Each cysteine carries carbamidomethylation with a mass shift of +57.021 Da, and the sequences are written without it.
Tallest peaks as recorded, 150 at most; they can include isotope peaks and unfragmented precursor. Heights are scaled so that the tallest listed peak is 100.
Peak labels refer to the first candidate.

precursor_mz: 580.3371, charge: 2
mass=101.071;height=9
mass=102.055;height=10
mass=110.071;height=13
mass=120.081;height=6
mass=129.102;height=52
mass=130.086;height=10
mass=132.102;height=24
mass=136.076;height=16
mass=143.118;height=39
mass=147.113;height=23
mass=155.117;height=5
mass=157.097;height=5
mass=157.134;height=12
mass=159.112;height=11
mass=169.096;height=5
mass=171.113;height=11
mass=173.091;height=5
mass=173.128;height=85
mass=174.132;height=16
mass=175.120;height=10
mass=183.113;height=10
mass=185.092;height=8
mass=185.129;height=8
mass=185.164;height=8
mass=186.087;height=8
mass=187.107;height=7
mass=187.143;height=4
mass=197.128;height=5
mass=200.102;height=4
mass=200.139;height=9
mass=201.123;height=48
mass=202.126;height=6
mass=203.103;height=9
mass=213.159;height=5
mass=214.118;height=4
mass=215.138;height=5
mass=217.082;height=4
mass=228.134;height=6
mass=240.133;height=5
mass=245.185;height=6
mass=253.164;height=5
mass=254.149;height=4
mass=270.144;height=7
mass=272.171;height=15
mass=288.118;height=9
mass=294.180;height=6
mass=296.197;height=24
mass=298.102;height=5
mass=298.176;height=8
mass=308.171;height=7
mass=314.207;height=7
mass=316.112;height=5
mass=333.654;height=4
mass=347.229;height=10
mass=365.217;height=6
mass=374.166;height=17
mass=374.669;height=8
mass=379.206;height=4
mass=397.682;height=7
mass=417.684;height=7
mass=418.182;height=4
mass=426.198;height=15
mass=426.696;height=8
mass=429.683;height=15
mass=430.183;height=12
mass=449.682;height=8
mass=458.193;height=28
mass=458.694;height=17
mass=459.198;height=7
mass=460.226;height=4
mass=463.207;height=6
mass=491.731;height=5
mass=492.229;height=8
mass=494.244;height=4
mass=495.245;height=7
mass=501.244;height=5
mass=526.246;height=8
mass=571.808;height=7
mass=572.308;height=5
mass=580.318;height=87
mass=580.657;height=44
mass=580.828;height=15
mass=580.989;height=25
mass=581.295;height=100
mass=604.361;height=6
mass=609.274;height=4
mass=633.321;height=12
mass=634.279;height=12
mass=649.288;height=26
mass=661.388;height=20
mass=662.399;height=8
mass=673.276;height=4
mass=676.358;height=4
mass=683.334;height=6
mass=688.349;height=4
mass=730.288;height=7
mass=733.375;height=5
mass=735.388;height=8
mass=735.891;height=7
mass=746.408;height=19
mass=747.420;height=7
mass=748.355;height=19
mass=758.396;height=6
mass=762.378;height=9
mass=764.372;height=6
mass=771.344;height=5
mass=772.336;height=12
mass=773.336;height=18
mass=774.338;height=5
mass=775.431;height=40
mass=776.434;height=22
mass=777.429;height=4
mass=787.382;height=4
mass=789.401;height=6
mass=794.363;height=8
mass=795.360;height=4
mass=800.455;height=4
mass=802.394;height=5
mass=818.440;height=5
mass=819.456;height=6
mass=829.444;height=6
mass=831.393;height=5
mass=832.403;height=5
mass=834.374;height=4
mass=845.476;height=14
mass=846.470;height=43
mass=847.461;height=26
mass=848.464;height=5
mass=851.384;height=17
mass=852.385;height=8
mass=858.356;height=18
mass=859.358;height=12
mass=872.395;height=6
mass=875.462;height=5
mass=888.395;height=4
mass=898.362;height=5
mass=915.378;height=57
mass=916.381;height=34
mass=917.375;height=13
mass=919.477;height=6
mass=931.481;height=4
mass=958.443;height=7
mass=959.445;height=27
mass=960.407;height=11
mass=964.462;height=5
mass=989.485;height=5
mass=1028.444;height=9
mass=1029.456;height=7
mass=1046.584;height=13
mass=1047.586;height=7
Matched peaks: y1 147.113, y3 347.229, y6 604.361, y7 661.388, y8 775.431, y9 846.470, y11 1046.584, b2 201.123, b3 314.207, y1-H2O 129.102, y1-NH3 130.086, y9-NH3 829.444, b2-H2O 183.113, b3-H2O 296.197, a2 173.128, a2 isotope 174.132, b2 isotope 202.126, y8 isotope 776.434, y11 isotope 1047.586
Top hit: LSLANGGTVTVK, firm
Modified residues: none; Precursor error: -1.0 ppm; Backbone bonds with an ion: 8 of 11; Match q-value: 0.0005; Precursor neutral mass: 1158.660 Da
Further peaks fit a co-eluting peptide: VAHAM(ox)M(ox)GQGII [z=2] - y1 132.102, b2 171.113, y2 245.185, b3 308.171, b4 379.206, b5 526.246, b6 673.276, b8 858.356, b9 915.378

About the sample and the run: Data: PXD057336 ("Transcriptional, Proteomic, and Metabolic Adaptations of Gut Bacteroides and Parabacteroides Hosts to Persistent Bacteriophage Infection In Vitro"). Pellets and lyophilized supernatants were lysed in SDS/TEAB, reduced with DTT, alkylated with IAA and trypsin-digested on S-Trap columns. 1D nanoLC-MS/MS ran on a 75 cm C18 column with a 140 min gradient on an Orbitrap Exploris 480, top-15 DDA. Enzyme: trypsin. Spectra were acquired by HCD fragmentation; the instrument was Orbitrap Exploris 480.